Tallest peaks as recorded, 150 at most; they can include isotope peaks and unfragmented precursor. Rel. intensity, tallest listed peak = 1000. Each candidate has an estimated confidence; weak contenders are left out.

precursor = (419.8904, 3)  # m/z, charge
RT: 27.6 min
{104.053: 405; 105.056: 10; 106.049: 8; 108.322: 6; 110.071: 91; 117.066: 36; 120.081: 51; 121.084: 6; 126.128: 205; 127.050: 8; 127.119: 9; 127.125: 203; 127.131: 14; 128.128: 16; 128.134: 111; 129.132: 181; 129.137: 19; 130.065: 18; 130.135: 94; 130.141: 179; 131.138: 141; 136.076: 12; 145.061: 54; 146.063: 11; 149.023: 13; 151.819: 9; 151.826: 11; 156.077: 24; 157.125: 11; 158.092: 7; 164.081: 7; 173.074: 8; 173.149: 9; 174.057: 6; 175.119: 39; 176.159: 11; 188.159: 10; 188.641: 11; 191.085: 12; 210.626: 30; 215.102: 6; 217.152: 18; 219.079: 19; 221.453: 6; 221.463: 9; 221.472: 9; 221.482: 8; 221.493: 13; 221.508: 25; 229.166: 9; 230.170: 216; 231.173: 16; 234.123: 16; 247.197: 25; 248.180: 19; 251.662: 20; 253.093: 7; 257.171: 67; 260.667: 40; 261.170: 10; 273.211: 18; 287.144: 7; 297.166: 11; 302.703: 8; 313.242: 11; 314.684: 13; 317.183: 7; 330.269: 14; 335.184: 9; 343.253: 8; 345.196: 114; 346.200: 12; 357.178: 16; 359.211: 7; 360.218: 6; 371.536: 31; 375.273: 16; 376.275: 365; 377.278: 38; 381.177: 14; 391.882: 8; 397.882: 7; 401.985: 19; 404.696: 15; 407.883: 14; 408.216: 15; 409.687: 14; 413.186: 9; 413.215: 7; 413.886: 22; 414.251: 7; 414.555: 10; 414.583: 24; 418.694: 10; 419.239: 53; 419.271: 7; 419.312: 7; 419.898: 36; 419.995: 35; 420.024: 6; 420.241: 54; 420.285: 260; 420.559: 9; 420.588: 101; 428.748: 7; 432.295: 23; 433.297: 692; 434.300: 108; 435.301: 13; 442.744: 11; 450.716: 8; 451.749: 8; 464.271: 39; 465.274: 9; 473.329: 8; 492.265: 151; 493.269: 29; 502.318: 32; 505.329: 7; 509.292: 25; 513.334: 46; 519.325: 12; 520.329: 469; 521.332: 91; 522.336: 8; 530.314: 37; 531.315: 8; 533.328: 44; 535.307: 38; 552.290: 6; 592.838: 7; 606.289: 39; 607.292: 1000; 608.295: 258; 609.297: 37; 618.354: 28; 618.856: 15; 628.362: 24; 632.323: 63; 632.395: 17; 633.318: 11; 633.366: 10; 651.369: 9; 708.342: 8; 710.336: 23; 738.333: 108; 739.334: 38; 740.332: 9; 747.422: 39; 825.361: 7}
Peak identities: 376.275 [y1 +K[TMT6plex]]; 188.641 [y1++]; 433.297 [y2 +G]; 217.152 [y2++]; 520.329 [y3 +S]; 260.667 [y3++]; 651.369 [y4 +M]; 345.196 [b1 +[TMT6plex]-D]; 492.265 [b2 +F]; 607.292 [b3 +D]; 738.333 [b4 +M]; 825.361 [b5 +S]; 502.318 [y3-H2O]; 251.662 [y3-H2O++]; 317.183 [y4-H2O++]; 464.271 [a2]; 710.336 [a4]; 413.886 [prec-H2O+++]; 117.066 [internal SG-CO]; 127.050 [internal SG-H2O]; 145.061 [internal SG]; 191.085 [internal MS-CO]; 219.079 [internal MS]; 104.053 [M immonium]; 120.081 [F immonium]; 230.170 [whole tag]; 126.128 [reporter]; 127.119 [reporter]; 127.125 [reporter]; 127.131 [reporter]; 128.128 [reporter]; 128.134 [reporter]; 129.132 [reporter]; 129.137 [reporter]; 130.135 [reporter]; 130.141 [reporter]; 131.138 [reporter]; 105.056 [M immonium 13C]; 121.084 [F immonium 13C]; 146.063 [internal SG 13C]; 231.173 [whole tag 13C]; 261.170 [y3++ 13C]; 346.200 [b1 13C]; 377.278 [y1 13C]; 434.300 [y2 13C]; 435.301 [y2 13C2]; 465.274 [a2 13C]; 493.269 [b2 13C]; 521.332 [y3 13C]; 522.336 [y3 13C2]; 608.295 [b3 13C]; 609.297 [b3 13C2]; 739.334 [b4 13C]; 740.332 [b4 13C2]
Interpretation: [TMT6plex]-DFDMSGK[TMT6plex], probability 98%
Monoisotopic mass: 1256.6477 Da | Share of listed intensity explained: 74% | Backbone bonds with an ion: 6 of 6 | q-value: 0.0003 | Protein: inorganic diphosphatase (DQK91_20870, A0A6M4XCM7) | Location: 204-210 | Species: Oceanidesulfovibrio marinus | Order not fixed by the main ion series: none

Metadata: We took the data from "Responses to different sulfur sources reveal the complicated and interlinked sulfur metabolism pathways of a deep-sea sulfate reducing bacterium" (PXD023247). The sample originates from Oceanidesulfovibrio marinus. Conditions of this sample: run type: fraction series; strain: CS1; material: cells. Protease for the digest: trypsin. Run on Q Exactive Plus, fragmented with HCD.